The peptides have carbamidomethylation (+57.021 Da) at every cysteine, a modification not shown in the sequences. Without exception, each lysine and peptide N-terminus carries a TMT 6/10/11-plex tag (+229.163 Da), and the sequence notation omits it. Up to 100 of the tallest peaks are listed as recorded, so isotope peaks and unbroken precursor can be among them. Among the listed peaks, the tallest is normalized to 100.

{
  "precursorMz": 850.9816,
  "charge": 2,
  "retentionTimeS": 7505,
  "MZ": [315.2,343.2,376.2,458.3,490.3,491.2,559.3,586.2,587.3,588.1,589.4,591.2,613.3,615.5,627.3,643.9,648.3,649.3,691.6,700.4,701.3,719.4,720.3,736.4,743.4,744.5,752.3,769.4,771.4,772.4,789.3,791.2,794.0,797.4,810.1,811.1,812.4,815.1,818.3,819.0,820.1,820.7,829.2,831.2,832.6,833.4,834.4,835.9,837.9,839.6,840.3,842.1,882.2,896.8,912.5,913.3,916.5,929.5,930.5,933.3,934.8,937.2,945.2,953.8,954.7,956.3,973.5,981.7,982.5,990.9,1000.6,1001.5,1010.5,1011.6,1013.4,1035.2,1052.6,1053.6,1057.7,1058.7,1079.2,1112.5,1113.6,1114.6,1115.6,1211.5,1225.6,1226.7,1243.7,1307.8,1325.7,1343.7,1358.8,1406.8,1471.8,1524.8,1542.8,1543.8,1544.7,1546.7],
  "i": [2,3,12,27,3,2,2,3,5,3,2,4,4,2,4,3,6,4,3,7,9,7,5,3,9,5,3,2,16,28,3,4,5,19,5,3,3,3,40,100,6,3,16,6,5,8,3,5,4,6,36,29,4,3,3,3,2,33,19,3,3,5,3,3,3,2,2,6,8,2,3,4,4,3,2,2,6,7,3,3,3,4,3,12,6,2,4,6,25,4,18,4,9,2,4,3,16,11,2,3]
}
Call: LDQ[Deamidated]GGAPLAGTNK [more likely than not, 75%]; else LDQGGAPLAGTN[Deamidated]K [less likely, 15%]
These differ only in where the modification sits.
Species: Rattus norvegicus; Measured neutral mass: 1699.949 Da
Peak labels under the best match: 376.2 y1, 490.3 y2, 648.3 y4, 719.4 y5, 929.5 y7, 1000.6 y8, 1057.7 y9, 1114.6 y10, 1243.7 y11, 1358.8 y12, 343.2 b1, 458.3 b2, 587.3 b3, 701.3 b5, 772.4 b6, 982.5 b8, 1053.6 b9, 1325.7 b12, 912.5 y7-NH3, 1225.6 y11-H2O, 1226.7 y11-NH3, 627.3 b4-NH3, 315.2 a1, 559.3 a3, 842.1 parent-H2O++, 930.5 y7 13C, 1115.6 y10 13C

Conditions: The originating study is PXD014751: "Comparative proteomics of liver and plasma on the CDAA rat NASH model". Taxonomy: Rattus norvegicus. Sample conditions: strain: Han Wistar (RjHan:WI); time: 12 weeks on diet; diet: CDAA and CSAA animals mixed in one TMT plex. Proteolysis was carried out with trypsin. Acquisition: CID on Orbitrap Fusion Lumos. Fragments were measured at unit resolution, so match them within 0.5 m/z.